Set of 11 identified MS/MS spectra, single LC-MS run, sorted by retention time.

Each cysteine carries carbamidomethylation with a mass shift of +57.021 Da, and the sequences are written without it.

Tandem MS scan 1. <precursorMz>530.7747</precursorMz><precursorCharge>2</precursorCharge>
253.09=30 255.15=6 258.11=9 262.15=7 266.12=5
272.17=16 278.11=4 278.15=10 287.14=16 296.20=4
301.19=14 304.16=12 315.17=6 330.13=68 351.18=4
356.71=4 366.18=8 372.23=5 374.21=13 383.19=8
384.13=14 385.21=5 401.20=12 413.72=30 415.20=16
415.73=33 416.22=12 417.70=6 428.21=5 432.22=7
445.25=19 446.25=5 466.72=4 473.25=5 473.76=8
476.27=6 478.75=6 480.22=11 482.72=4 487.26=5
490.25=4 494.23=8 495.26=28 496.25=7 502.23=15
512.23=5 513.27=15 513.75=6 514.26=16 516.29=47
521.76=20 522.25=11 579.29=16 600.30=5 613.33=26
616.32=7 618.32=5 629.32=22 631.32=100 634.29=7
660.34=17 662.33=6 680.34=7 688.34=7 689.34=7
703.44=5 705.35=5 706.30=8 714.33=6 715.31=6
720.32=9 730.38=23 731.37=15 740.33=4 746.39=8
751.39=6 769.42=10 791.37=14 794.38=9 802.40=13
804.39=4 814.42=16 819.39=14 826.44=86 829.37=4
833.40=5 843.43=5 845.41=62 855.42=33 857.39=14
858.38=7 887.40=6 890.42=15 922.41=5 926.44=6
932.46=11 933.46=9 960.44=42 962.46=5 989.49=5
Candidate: AYGGVHEVTK, probability 0.99
Molecular formula: C47H73N13O15
Matched intensity: 17%
Peaks accounted for:
476.27: y4
613.33: y5
356.71: y6^2
769.42: y7
385.21: y7^2
826.44: y8
413.72: y8^2
989.49: y9
495.26: y9^2
714.33: b7
521.76: p-H2O^2
Probable second peptide in the scan: VDDVDAAAQR [z=2] - b3 330.13, y3 374.21, y4 445.25, y5 516.29, y6 631.32, y7 730.38, y8 845.41, y9 960.44

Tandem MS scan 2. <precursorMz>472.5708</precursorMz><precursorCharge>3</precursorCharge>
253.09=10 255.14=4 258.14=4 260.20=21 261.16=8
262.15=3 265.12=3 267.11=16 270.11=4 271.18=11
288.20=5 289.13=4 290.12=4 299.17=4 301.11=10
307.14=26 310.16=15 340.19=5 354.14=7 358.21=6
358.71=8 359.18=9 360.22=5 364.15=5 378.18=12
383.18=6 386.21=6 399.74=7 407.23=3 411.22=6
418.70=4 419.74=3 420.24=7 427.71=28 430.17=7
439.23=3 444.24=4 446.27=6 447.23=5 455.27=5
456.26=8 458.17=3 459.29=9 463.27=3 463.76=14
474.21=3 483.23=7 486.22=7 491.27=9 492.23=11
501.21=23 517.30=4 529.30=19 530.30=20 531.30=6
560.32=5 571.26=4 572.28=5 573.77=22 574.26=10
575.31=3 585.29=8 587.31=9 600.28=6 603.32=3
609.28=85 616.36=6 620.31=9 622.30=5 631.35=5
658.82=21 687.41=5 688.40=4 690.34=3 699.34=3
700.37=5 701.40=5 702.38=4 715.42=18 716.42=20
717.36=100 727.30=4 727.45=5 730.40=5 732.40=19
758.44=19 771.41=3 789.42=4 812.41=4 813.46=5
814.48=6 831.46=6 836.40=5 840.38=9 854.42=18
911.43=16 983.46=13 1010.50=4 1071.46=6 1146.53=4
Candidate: VVAYEHPELACK, probability 0.99
Molecular formula: C63H98N16O19S
Matched intensity: 47%
Peaks accounted for:
307.14: y2
378.18: y3
491.27: y4
620.31: y5
717.36: y6
359.18: y6^2
854.42: y7
427.71: y7^2
983.46: y8
492.23: y8^2
1146.53: y9
573.77: y9^2
609.28: y10^2
658.82: y11^2
699.34: b6
289.13: y2-H2O
290.12: y2-NH3
836.40: y7-H2O
418.70: y7-H2O^2
483.23: y8-H2O^2
600.28: y10-H2O^2
267.11: int. EH
340.19: int. PEL
364.15: int. AYE
411.22: int. PELA
430.17: int. YEH
501.21: int. AYEH

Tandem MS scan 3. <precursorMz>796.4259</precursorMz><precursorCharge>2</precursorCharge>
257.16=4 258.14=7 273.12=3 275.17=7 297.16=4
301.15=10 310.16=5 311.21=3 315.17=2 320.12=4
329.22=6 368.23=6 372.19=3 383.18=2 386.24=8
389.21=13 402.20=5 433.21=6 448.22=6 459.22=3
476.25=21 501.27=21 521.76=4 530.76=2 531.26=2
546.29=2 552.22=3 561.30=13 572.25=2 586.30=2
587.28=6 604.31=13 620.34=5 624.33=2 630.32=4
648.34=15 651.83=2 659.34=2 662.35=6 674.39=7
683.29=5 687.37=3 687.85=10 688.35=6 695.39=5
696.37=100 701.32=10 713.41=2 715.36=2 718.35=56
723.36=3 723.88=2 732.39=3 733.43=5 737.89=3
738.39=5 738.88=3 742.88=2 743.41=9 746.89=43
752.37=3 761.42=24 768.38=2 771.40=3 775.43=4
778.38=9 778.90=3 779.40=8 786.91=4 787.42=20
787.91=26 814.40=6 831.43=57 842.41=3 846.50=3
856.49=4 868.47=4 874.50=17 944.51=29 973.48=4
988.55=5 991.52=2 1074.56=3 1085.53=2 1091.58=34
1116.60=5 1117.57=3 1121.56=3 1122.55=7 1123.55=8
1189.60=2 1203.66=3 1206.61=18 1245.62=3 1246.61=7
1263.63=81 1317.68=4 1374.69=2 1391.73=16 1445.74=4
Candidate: VTKGDFIINQSNQK, probability 0.99
Molecular formula: C69H114N20O23
Matched intensity: 83%
Peaks accounted for:
275.17: y2
389.21: y3
476.25: y4
604.31: y5
718.35: y6
831.43: y7
944.51: y8
1091.58: y9
546.29: y9^2
1206.61: y10
1263.63: y11
1391.73: y12
696.37: y12^2
746.89: y13^2
329.22: b3
386.24: b4
501.27: b5
648.34: b6
761.42: b7
874.50: b8
988.55: b9
1116.60: b10
1317.68: b12
659.34: b12^2
1445.74: b13
257.16: y2-H2O
258.14: y2-NH3
372.19: y3-NH3
459.22: y4-NH3
586.30: y5-H2O
587.28: y5-NH3
701.32: y6-NH3
814.40: y7-NH3
1074.56: y9-NH3
1189.60: y10-NH3
1245.62: y11-H2O
1246.61: y11-NH3
1374.69: y12-NH3
687.37: y12-H2O^2
687.85: y12-NH3^2
737.89: y13-H2O^2
738.39: y13-NH3^2
311.21: b3-H2O
368.23: b4-H2O
630.32: b6-H2O
743.41: b7-H2O
856.49: b8-H2O
620.34: a6
733.43: a7
846.50: a8
787.42: p-H2O^2
787.91: p-NH3^2
301.15: int. KGD
320.12: int. GDF
402.20: int. TKGD
433.21: int. GDFI
448.22: int. KGDF

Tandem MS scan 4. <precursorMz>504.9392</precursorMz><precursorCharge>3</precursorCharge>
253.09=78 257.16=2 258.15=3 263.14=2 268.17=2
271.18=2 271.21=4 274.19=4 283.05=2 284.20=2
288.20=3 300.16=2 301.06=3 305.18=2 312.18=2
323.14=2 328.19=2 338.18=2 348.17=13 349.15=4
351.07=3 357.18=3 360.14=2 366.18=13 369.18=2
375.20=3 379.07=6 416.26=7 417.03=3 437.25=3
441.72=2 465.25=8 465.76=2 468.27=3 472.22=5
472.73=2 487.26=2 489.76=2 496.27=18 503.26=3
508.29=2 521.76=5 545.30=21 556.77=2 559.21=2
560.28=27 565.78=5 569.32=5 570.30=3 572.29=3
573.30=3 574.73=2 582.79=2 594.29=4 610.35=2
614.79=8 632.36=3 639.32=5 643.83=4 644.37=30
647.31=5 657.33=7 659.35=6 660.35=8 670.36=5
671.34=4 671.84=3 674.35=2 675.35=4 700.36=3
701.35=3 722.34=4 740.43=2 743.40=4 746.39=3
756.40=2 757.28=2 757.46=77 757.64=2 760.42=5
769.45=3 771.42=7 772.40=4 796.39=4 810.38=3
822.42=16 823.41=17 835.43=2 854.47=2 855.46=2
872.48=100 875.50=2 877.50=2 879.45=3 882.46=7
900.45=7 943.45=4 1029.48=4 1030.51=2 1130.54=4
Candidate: ILGVTEETTTGVHR, probability 0.90
Molecular formula: C64H109N19O23
Matched intensity: 7%
Peaks accounted for:
312.18: y2
468.27: y4
569.32: y5
670.36: y6
771.42: y7
900.45: y8
1029.48: y9
1130.54: y10
565.78: y10^2
643.83: y12^2
700.36: y13^2
284.20: b3
441.72: y8-H2O^2
556.77: y10-H2O^2
Probable second peptide in the scan: HDLVEQLR [z=2] - b2 253.09, y2 288.20, b3 366.18, y3 416.26, b4 465.25, y4 545.30, b5 594.29, y5 644.37, y6 757.46, b7 835.43, y7 872.48

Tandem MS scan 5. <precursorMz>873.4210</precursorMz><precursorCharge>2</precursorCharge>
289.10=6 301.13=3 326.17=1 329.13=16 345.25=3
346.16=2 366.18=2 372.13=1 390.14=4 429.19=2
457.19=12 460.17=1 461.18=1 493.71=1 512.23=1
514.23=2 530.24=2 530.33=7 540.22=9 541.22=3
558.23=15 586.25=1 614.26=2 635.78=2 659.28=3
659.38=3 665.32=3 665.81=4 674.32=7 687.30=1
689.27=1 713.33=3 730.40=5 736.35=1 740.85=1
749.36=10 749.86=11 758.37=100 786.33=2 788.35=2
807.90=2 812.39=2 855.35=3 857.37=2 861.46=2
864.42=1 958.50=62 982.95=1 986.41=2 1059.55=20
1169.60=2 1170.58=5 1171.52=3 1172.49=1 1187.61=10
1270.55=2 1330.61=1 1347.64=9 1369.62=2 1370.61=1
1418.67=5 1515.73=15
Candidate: MVPACQTPMAEGQVVK, probability 0.99
Molecular formula: C73H124N20O23S3
Matched intensity: 83%
Peaks accounted for:
345.25: y3
530.33: y5
730.40: y7
958.50: y9
1059.55: y10
1187.61: y11
1347.64: y12
674.32: y12^2
1418.67: y13
1515.73: y14
758.37: y14^2
807.90: y15^2
687.30: b6
788.35: b7
1169.60: y11-H2O
1170.58: y11-NH3
1330.61: y12-NH3
665.32: y12-H2O^2
665.81: y12-NH3^2
749.36: y14-H2O^2
749.86: y14-NH3^2
864.42: p-H2O^2
289.10: int. CQ
329.13: int. PAC
372.13: int. CQT-H2O
390.14: int. CQT
457.19: int. PACQ
461.18: int. ACQT
558.23: int. PACQT
614.26: int. PMAEGQ

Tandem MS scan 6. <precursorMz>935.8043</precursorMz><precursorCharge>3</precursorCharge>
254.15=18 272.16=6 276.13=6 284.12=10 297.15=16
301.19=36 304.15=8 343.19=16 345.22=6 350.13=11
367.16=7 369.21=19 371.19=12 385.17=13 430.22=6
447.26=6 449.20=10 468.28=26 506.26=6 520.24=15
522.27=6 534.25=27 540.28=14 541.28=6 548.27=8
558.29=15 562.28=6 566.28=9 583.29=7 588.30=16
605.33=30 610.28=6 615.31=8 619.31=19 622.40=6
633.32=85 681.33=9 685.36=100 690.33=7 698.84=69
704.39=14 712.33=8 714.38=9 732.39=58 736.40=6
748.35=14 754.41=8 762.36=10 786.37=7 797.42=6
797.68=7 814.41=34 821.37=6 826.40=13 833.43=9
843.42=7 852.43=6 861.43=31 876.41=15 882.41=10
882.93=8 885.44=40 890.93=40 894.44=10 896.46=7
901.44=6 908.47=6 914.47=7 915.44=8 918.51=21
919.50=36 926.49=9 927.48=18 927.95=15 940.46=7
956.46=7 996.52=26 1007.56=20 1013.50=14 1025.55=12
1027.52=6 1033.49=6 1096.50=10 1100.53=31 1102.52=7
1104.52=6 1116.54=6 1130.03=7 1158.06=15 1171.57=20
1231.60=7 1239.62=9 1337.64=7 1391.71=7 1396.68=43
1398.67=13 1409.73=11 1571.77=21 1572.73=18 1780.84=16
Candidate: GTIASQPVTAVPDATPQASQAEPGGEAVR, probability 0.99
Molecular formula: C118H193N35O44
Matched intensity: 45%
Peaks accounted for:
345.22: y3
588.30: y6
685.36: y7
814.41: y8
885.44: y9
1013.50: y10
1100.53: y11
1171.57: y12
1396.68: y14
698.84: y14^2
1780.84: y18
890.93: y18^2
940.46: y19^2
272.16: b3
343.19: b4
430.22: b5
558.29: b6
754.41: b8
926.49: b10
1025.55: b11
1409.73: b15
690.33: y14-NH3^2
882.41: y18-NH3^2
254.15: b3-H2O
540.28: b6-H2O
736.40: b8-H2O
908.47: b10-H2O
1007.56: b11-H2O
1391.71: b15-H2O
284.12: int. PDA
297.15: int. PQA
369.21: int. PVTA
385.17: int. PDAT
468.28: int. PVTAV
610.28: int. PDATPQ

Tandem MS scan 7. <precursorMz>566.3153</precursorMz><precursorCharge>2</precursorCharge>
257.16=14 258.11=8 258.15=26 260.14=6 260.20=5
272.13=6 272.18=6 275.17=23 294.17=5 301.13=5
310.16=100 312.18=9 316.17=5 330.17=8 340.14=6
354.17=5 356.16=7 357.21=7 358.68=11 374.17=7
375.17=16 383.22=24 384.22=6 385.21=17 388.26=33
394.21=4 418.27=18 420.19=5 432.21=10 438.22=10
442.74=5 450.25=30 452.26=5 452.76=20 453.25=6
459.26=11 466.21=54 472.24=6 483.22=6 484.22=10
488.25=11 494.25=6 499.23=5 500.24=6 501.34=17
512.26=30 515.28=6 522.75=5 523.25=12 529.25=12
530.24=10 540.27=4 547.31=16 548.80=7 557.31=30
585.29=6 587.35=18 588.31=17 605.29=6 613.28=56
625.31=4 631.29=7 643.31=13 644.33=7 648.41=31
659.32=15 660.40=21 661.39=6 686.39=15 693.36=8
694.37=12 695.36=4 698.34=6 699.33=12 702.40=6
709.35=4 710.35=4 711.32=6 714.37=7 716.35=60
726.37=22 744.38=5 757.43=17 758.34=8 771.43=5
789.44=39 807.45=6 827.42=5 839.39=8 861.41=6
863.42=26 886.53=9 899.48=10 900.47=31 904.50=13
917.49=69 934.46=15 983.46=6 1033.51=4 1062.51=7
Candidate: TLQELESALK, probability 0.99
Molecular formula: C49H86N12O18
Matched intensity: 20%
Peaks accounted for:
260.20: y2
418.27: y4
547.31: y5
789.44: y7
917.49: y8
472.24: b4
714.37: b6
771.43: y7-H2O
899.48: y8-H2O
900.47: y8-NH3
450.25: y8-H2O^2
557.31: p-H2O^2
330.17: int. LES

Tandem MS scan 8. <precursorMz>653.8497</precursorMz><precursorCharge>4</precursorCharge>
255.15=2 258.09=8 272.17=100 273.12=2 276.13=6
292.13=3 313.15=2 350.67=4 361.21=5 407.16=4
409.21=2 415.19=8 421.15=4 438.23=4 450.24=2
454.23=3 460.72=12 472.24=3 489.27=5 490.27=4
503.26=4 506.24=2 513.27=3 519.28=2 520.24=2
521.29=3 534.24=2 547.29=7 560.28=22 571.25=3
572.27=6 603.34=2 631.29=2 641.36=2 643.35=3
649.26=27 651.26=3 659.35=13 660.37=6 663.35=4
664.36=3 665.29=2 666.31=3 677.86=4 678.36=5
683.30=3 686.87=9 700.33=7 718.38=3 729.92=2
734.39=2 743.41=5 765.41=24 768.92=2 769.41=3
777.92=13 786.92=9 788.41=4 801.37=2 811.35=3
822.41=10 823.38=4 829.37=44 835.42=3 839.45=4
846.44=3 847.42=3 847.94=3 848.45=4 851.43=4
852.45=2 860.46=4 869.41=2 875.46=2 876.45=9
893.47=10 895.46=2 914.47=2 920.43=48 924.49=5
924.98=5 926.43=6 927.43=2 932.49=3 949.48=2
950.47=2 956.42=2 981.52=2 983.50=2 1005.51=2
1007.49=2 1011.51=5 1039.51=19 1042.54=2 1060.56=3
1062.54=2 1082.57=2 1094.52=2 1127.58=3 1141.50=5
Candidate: KM[+15.9949]SALLGNTKPGASLSFQLYQDVK, probability 0.99
Molecular formula: C116H190N30O36S
Matched intensity: 25%
Peaks accounted for:
361.21: y3
489.27: y4
765.41: y6
893.47: y7
1127.58: y9
276.13: b2
547.29: b5
660.37: b6
932.49: b9
643.35: b13^2
686.87: b14^2
743.41: b15^2
786.92: b16^2
860.46: b17^2
924.49: b18^2
1062.54: b20^2
472.24: y4-NH3
875.46: y7-H2O
876.45: y7-NH3
438.23: y7-H2O^2
914.47: b9-H2O
677.86: b14-H2O^2
678.36: b14-NH3^2
734.39: b15-H2O^2
777.92: b16-H2O^2
273.12: int. GNT
313.15: int. PGAS
407.16: int. YQD
513.27: int. PGASLS
520.24: int. LYQD
Probable second peptide in the scan: YPDPVQEPIPCYLDPR [z=3] - y2 272.17, b5 572.27, y5 663.35, b6 700.33, y6 823.38, b7 829.37, y7 920.43, b9 1039.51

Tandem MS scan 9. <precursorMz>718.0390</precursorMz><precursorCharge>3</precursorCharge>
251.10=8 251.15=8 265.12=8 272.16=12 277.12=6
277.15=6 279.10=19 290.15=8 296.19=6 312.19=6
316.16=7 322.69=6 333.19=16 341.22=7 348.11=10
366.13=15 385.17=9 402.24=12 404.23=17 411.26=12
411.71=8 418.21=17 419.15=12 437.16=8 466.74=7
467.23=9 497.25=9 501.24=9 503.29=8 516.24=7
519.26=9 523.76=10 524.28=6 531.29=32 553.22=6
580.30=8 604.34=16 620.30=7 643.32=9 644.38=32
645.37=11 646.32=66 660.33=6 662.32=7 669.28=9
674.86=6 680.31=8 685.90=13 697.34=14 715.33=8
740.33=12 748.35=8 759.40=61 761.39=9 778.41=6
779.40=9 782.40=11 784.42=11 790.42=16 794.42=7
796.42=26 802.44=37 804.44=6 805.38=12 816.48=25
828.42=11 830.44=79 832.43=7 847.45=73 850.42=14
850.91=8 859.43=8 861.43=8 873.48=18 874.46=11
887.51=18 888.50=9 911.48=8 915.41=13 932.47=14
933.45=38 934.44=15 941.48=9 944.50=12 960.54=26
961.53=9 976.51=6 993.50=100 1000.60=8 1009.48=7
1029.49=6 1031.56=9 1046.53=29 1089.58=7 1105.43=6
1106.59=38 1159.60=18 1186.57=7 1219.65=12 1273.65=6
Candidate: YEDGGILIAFEAAGTPTTGLR, probability 0.90
Molecular formula: C96H150N24O32
Matched intensity: 11%
Peaks accounted for:
644.38: y6
322.69: y6^2
802.44: y8
873.48: y9
944.50: y10
748.35: b7
861.43: b8
932.47: b9
784.42: y8-H2O
1273.65: y13-H2O
265.12: a2
Probable second peptide in the scan: YDSAPATDGSGTALGWTVAWK [z=3] - b2 279.10, y2 333.19, b3 366.13, y3 404.23, b4 437.16, y4 503.29, y5 604.34, y6 790.42, y7 847.45, y9 1031.56

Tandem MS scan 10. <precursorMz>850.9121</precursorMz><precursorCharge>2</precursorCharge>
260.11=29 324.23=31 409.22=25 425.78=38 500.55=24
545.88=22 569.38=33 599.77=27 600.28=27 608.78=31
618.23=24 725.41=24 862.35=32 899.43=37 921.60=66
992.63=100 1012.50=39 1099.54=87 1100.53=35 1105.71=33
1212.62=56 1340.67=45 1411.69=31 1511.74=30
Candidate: SAMAGALSLMDLMSFR, probability 0.90
Molecular formula: C72H121N19O22S3
Matched intensity: 38%
Peaks accounted for:
409.22: y3
899.43: y7
1012.50: y8
1099.54: y9
1212.62: y10
1340.67: y12
1411.69: y13
260.11: int. MAG

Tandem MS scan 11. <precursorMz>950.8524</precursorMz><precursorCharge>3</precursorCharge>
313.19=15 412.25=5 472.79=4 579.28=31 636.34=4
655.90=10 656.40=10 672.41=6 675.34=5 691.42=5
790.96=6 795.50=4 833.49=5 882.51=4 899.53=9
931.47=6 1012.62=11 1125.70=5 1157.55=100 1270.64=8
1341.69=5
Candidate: LAQVFLNLLINAAQALPEGQAGTNEVR, probability 0.90
Molecular formula: C126H208N36O39
Matched intensity: 82%
Peaks accounted for:
675.34: y6
931.47: y9
1157.55: y11
579.28: y11^2
1270.64: y12
1341.69: y13
313.19: b3
412.25: b4
672.41: b6
899.53: b8
1012.62: b9
1125.70: b10
882.51: b8-NH3

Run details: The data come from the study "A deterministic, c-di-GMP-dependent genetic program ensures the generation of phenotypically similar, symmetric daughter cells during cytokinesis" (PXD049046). The sample derives from Myxococcus xanthus. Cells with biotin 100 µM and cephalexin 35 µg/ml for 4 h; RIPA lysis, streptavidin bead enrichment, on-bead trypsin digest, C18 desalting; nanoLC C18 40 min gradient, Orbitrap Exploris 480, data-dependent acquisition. Protease used: trypsin. Acquisition details: instrument Orbitrap Exploris 480, fragmentation HCD.